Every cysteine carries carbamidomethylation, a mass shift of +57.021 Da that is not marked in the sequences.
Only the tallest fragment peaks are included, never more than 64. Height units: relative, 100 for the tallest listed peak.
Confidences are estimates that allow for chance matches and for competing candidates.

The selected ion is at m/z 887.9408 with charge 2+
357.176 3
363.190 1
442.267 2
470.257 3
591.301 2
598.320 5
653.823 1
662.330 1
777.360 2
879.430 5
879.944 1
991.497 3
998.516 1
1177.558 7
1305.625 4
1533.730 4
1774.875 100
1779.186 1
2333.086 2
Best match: LQDLQGEK[hydroxyisobutyryl]DALDSEK 0.90
Modifications: hydroxyisobutyrylation on K8; Elemental formula: C74H123N19O31; Theoretical neutral mass: 1773.8632 Da; Precursor error: +2.1 ppm; Share of listed intensity explained: 97%; Precursor neutral mass: 1773.867 Da; Order not fixed by the main ion series: L1-Q2, G6-E7, L11-D12, S13-K15
Assignments:
357.18 b3
363.19 y3
442.27 a4
470.26 b4
591.30 y5
598.32 b5
662.33 y6
777.36 y7
879.43 prec-NH3^2
991.50 y8
998.52 b8
1177.56 y10
1305.63 y11
1533.73 y13
1774.88 prec

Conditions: The biological material was derived from Mus musculus. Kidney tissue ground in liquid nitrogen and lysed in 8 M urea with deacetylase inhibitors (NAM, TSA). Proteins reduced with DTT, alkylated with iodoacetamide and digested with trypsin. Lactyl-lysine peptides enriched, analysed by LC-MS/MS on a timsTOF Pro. Proteolysis: trypsin. Mass spectrometer: timsTOF Pro. Where isotope peaks gave a fragment's charge, it was converted to its singly charged m/z.